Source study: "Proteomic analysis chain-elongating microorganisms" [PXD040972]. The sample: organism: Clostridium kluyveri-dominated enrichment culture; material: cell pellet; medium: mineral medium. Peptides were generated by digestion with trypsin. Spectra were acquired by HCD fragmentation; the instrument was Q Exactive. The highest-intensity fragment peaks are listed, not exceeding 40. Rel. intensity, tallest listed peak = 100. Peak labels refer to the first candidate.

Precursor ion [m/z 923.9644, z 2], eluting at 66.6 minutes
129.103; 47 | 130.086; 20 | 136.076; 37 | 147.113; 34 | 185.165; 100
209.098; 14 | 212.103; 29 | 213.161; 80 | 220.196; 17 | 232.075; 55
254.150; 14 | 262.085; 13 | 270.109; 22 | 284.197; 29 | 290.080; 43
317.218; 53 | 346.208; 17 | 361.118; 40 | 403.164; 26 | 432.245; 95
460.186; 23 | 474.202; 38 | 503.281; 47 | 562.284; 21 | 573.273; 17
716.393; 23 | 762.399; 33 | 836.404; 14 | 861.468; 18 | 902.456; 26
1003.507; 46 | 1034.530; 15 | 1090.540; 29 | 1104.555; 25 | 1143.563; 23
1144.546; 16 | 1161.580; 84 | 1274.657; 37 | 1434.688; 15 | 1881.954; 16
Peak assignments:
| m/z | ion |
|---|---|
| 147.11 | y1 +K |
| 317.22 | y3 +GI |
| 432.25 | y4 +N[Deamidated] |
| 503.28 | y5 +A |
| 716.39 | y7 +NV |
| 902.46 | y9 +GE |
| 1003.51 | y10 +T |
| 1104.56 | y11 +T |
| 1161.58 | y12 +G |
| 1274.66 | y13 +L |
| 213.16 | b2 +VI |
| 284.20 | b3 +A |
| 573.27 | b5 +C[Carbamidomethyl]E |
| 129.10 | y1-H2O |
| 130.09 | y1-NH3 |
| 1143.56 | y12-H2O |
| 1144.55 | y12-NH3 |
| 185.17 | a2 |
| 232.08 | int. AC[Carbamidomethyl] |
| 262.09 | int. C[Carbamidomethyl]E-CO |
| 290.08 | int. C[Carbamidomethyl]E |
| 361.12 | int. AC[Carbamidomethyl]E |
| 403.16 | int. C[Carbamidomethyl]EL |
| 460.19 | int. C[Carbamidomethyl]ELG |
| 474.20 | int. IAC[Carbamidomethyl]E |
Candidates:
1. VIAC[Carbamidomethyl]ELGTTGENVAN[Deamidated]GIK | 0.98
Modified residues: carbamidomethylation on C4 and deamidation on N15
Formula: C77H131N21O29S
Monoisotopic mass: 1845.9142 Da
Error: +0.0 ppm
Share of listed intensity explained: 77%
Backbone bonds with an ion: 12 of 17
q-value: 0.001
Precursor neutral mass: 1845.914 Da
Order not shown by the fragments: V1-I2, C4-E5, G10-E11, N12-V13, G16-I17